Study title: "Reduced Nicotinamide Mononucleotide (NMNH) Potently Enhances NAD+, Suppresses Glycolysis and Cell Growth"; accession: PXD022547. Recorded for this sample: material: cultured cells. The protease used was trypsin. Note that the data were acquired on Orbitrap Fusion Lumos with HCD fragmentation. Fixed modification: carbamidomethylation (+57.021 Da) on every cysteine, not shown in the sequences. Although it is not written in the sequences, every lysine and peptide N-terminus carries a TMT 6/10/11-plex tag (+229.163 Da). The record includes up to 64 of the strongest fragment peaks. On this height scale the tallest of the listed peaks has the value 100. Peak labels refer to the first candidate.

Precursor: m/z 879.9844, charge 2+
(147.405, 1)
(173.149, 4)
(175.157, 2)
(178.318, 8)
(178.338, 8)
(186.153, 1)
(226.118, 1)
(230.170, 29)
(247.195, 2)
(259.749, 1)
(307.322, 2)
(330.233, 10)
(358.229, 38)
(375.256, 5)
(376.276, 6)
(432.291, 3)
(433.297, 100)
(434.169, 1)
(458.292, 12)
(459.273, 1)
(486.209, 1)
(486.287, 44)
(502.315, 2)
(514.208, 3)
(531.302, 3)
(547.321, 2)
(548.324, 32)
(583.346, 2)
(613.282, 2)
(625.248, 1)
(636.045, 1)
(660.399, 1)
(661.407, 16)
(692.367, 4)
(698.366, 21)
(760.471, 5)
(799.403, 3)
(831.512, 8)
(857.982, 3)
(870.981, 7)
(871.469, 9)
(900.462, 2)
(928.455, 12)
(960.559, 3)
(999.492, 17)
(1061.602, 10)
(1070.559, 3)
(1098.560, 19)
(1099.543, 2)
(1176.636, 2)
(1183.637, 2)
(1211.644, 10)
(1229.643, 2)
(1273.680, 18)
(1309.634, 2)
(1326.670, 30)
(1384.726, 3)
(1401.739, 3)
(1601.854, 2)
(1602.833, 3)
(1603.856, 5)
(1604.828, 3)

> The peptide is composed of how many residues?
Residues: 12.

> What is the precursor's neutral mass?
Subtract 1.00728 from the m/z and multiply the result by 2: 1757.954 Da.

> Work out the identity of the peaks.
376.276 → y1 +K
433.297 → y2 +G
548.324 → y3 +N(deam)
661.407 → y4 +L
760.471 → y5 +V
831.512 → y6 +A
960.559 → y7 +E
1061.602 → y8 +T
531.302 → y8²⁺
1176.636 → y9 +D
1273.680 → y10 +P
1401.739 → y11 +Q
358.229 → b1 +Q
486.287 → b2 +Q
698.366 → b4 +PD
928.455 → b6 +TE
999.492 → b7 +A
1098.560 → b8 +V
1211.644 → b9 +L
1326.670 → b10 +N(deam)
692.367 → y11-H2O²⁺
1309.634 → b10-NH3
330.233 → a1
458.292 → a2
900.462 → a6
1070.559 → a8
870.981 → prec-H2O²⁺
871.469 → prec-NH3²⁺
226.118 → int(QP)
613.282 → int(PDTEAV)
230.170 → cleaved tag

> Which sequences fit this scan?
QQPDTEAVLN(deam)GK [99%]

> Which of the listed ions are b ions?
b1, b2, b4, b6, b7, b8, b9 and b10.